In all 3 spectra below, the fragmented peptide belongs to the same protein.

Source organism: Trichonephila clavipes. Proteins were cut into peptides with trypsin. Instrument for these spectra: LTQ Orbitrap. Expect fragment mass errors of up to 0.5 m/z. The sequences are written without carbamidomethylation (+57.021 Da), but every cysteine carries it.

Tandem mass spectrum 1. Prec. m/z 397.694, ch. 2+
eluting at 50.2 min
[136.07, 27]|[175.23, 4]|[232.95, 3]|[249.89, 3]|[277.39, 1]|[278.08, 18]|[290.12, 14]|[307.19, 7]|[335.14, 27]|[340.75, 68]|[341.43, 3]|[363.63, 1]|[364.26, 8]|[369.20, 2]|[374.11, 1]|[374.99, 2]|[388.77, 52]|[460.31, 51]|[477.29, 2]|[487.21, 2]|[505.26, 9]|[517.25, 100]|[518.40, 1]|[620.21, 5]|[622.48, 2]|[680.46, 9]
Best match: GGYGGLDR (99%)
Explained peaks:
[136.07, 27] <imm Y>|[175.23, 4] <y1>|[232.95, 3] <unknown>|[249.89, 3] <unknown>|[277.39, 1] <unknown>|[278.08, 18] <b3>|[290.12, 14] <y2>|[307.19, 7] <a4>|[335.14, 27] <b4>|[340.75, 68] <y6²⁺>|[341.43, 3] <unknown>|[363.63, 1] <unknown>|[364.26, 8] <a5>|[369.20, 2] <unknown>|[374.11, 1] <b5-H2O>|[374.99, 2] <unknown>|[388.77, 52] <precursor-H2O²⁺>|[460.31, 51] <y4>|[477.29, 2] <a6>|[487.21, 2] <b6-H2O>|[505.26, 9] <b6>|[517.25, 100] <y5>|[518.40, 1] <y5 M+1>|[620.21, 5] <b7>|[622.48, 2] <unknown>|[680.46, 9] <y6>

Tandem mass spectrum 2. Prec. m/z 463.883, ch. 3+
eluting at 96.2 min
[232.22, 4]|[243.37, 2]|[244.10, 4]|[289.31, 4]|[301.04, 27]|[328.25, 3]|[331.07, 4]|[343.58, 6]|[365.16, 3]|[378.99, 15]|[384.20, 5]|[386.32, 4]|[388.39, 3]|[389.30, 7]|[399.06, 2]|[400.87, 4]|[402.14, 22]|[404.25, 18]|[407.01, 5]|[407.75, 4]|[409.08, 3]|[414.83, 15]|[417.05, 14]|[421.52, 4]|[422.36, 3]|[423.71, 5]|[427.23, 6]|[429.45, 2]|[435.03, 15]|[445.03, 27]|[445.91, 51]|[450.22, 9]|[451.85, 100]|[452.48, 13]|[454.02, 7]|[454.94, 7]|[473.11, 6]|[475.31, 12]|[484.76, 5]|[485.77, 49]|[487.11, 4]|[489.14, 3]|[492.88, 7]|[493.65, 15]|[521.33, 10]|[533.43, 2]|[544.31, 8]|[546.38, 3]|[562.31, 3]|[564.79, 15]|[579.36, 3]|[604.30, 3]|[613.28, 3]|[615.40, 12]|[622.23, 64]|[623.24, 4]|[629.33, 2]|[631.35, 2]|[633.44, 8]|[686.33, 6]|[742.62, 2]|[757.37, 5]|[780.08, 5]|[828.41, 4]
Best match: GADSAAAAAAGTADGGR (99%)
Explained peaks:
[232.22, 4] <y2>|[243.37, 2] <unknown>|[244.10, 4] <b3>|[289.31, 4] <y3>|[301.04, 27] <unknown>|[328.25, 3] <unknown>|[331.07, 4] <unknown>|[343.58, 6] <unknown>|[365.16, 3] <unknown>|[378.99, 15] <unknown>|[384.20, 5] <b5-H2O>|[386.32, 4] <unknown>|[388.39, 3] <y9²⁺>|[389.30, 7] <unknown>|[399.06, 2] <unknown>|[400.87, 4] <unknown>|[402.14, 22] <b5>|[404.25, 18] <y4>|[407.01, 5] <unknown>|[407.75, 4] <unknown>|[409.08, 3] <unknown>|[414.83, 15] <y10-H2O²⁺>|[417.05, 14] <unknown>|[421.52, 4] <unknown>|[422.36, 3] <unknown>|[423.71, 5] <unknown>|[427.23, 6] <unknown>|[429.45, 2] <unknown>|[435.03, 15] <unknown>|[445.03, 27] <unknown>|[445.91, 51] <unknown>|[450.22, 9] <unknown>|[451.85, 100] <unknown>|[452.48, 13] <unknown>|[454.02, 7] <unknown>|[454.94, 7] <unknown>|[473.11, 6] <unknown>|[475.31, 12] <y5>|[484.76, 5] <unknown>|[485.77, 49] <y12-H2O²⁺>|[487.11, 4] <unknown>|[489.14, 3] <unknown>|[492.88, 7] <unknown>|[493.65, 15] <b13²⁺>|[521.33, 10] <y13-H2O²⁺>|[533.43, 2] <unknown>|[544.31, 8] <b7>|[546.38, 3] <unknown>|[562.31, 3] <unknown>|[564.79, 15] <y14-H2O²⁺>|[579.36, 3] <unknown>|[604.30, 3] <unknown>|[613.28, 3] <unknown>|[615.40, 12] <b8 or y7-H2O>|[622.23, 64] <unknown>|[623.24, 4] <unknown>|[629.33, 2] <unknown>|[631.35, 2] <y15²⁺>|[633.44, 8] <y7>|[686.33, 6] <b9>|[742.62, 2] <unknown>|[757.37, 5] <b10>|[780.08, 5] <unknown>|[828.41, 4] <unknown>

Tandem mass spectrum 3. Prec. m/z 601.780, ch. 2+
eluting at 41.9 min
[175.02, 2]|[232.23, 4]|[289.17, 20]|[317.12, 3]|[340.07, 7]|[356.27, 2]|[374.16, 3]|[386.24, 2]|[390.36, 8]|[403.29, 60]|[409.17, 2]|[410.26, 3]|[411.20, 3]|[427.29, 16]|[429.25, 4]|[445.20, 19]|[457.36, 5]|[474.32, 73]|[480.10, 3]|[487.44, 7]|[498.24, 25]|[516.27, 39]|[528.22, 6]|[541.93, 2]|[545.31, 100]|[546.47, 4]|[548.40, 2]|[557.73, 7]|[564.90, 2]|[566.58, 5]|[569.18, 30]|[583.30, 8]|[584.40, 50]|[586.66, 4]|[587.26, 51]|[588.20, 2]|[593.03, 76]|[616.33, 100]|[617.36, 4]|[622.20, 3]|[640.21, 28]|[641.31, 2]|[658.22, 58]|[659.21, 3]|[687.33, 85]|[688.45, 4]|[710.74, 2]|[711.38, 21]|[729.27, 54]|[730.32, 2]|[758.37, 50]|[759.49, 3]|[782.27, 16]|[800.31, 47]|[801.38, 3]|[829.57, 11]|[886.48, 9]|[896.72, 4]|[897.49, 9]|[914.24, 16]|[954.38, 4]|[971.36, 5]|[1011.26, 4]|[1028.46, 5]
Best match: GGDSGAAAAAANGGR (99%)
Explained peaks:
[175.02, 2] <y1>|[232.23, 4] <y2>|[289.17, 20] <y3>|[317.12, 3] <b4>|[340.07, 7] <unknown>|[356.27, 2] <b5-H2O>|[374.16, 3] <b5>|[386.24, 2] <y4-NH3>|[390.36, 8] <unknown>|[403.29, 60] <y4>|[409.17, 2] <unknown>|[410.26, 3] <unknown>|[411.20, 3] <unknown>|[427.29, 16] <b6-H2O>|[429.25, 4] <unknown>|[445.20, 19] <b6>|[457.36, 5] <unknown>|[474.32, 73] <y5>|[480.10, 3] <unknown>|[487.44, 7] <y12²⁺>|[498.24, 25] <b7-H2O>|[516.27, 39] <b7>|[528.22, 6] <y6-NH3>|[541.93, 2] <unknown>|[545.31, 100] <y6>|[546.47, 4] <y6 M+1>|[548.40, 2] <unknown>|[557.73, 7] <unknown>|[564.90, 2] <unknown>|[566.58, 5] <unknown>|[569.18, 30] <unknown>|[583.30, 8] <unknown>|[584.40, 50] <unknown>|[586.66, 4] <unknown>|[587.26, 51] <b8>|[588.20, 2] <b8 M+1>|[593.03, 76] <precursor-H2O²⁺>|[616.33, 100] <y7>|[617.36, 4] <y7 M+1>|[622.20, 3] <unknown>|[640.21, 28] <b9-H2O>|[641.31, 2] <b9-H2O M+1>|[658.22, 58] <b9>|[659.21, 3] <b9 M+1>|[687.33, 85] <y8>|[688.45, 4] <y8 M+1>|[710.74, 2] <unknown>|[711.38, 21] <b10-H2O>|[729.27, 54] <b10>|[730.32, 2] <b10 M+1>|[758.37, 50] <y9>|[759.49, 3] <y9 M+1>|[782.27, 16] <b11-H2O>|[800.31, 47] <b11>|[801.38, 3] <b11 M+1>|[829.57, 11] <y10>|[886.48, 9] <y11>|[896.72, 4] <unknown>|[897.49, 9] <b12-NH3>|[914.24, 16] <b12>|[954.38, 4] <b13-NH3>|[971.36, 5] <b13>|[1011.26, 4] <unknown>|[1028.46, 5] <b14>

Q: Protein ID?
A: Major ampullate spidroin 3B variant 3 (MaSp3B3, A0A8X6WIM3).